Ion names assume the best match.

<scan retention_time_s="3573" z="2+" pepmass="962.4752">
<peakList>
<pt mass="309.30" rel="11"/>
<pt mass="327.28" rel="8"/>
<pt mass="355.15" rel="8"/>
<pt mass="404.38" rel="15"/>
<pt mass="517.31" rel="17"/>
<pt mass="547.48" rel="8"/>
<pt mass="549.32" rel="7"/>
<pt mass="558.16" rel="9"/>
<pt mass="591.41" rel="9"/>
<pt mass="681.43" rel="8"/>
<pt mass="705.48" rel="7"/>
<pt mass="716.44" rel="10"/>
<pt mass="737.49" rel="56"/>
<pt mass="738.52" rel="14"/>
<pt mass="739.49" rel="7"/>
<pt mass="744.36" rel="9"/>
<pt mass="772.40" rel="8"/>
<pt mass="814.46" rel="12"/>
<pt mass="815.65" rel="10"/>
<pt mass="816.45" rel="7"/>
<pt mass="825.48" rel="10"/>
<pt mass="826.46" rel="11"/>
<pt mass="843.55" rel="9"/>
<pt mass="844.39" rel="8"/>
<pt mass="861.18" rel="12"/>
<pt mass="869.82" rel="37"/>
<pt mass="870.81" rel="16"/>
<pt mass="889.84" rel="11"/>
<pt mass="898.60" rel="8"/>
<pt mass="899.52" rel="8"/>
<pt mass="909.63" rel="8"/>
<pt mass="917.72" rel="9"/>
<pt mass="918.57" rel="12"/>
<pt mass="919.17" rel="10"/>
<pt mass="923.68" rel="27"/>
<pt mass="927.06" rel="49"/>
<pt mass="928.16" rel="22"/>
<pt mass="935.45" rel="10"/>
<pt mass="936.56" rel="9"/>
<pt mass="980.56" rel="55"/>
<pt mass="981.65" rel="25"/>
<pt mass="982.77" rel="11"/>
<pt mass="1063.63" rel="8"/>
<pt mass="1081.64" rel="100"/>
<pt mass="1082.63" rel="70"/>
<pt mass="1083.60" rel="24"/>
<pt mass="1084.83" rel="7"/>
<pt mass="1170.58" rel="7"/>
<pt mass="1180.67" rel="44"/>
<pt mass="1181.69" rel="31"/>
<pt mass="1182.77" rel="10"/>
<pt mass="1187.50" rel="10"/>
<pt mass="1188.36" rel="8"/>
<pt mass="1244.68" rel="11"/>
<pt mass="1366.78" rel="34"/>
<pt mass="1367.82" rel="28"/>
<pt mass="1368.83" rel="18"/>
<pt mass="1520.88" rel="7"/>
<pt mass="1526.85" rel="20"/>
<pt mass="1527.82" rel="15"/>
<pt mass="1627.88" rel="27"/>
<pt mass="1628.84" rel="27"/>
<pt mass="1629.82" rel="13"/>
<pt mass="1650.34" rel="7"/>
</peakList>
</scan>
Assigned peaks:
- 404.38: y3
- 517.31: y4
- 737.49: y6
- 923.68: y7
- 980.56: y8
- 1081.64: y9
- 1180.67: y10
- 1366.78: y11
- 1526.85: y12
- 1627.88: y13
- 814.46: y13++
- 927.06: y15++
- 558.16: b5
- 744.36: b6
- 843.55: b7
- 1187.50: b10
- 1244.68: b11
- 1520.88: b13
- 1063.63: y9-H2O
- 825.48: b7-H2O
- 826.46: b7-NH3
- 1170.58: b10-NH3
- 716.44: a6
- 738.52: y6 M+1
- 981.65: y8 M+1
- 1082.63: y9 M+1
- 1181.69: y10 M+1
- 1188.36: b10 M+1
- 1367.82: y11 M+1
- 1527.82: y12 M+1
- 1628.84: y13 M+1
What it could be:
- APQTC(cam)WVTGWGYLKEK (confidence 0.99)
Molecular formula: C89H130N22O24S
Calculated mass: 1922.9349 Da
Precursor mass error: +0.5 ppm
Intensity explained: 68%
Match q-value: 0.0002
Precursor neutral mass: 1922.936 Da

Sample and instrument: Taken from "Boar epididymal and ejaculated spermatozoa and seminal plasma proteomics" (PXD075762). Biological source: Sus scrofa domesticus. SDS protein extraction, SDS-PAGE (4-20%) cut into 20 bands, in-gel digestion, C18 zip-tip cleanup; nanoLC (PepMap C18 50 cm, 90 min gradient) on LTQ Orbitrap Velos, positive DDA top-20 CID. Sample details: strain: Pietrain; material: epididymal spermatozoa; health: mature fertile; fraction: gel band 15; extract: SDS extraction, SDS-PAGE in-gel tryptic digest. The digestion used trypsin. Spectra were acquired by CID fragmentation; the instrument was LTQ Orbitrap Velos. Fragment m/z values are accurate only to about 0.5.